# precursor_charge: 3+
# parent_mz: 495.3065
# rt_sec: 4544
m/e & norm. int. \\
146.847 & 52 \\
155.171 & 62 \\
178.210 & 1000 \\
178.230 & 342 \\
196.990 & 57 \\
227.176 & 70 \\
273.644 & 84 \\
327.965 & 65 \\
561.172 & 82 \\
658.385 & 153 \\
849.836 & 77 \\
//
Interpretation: ILLLMK(gg)PSVLSR [60%]; alternatively anything else [40%]
Precursor neutral mass: 1482.898 Da
Assigned peaks: 227.176 is b2 | 658.385 is y6

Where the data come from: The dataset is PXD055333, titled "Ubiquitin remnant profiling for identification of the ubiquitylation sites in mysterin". This sample is of Homo sapiens origin. Sample conditions: strain: HEK293T; material: cells; extract: K-ε-GG ubiquitin remnant peptide enrichment. Proteins were cut into peptides with trypsin. Run on Orbitrap Fusion Lumos, fragmented with HCD.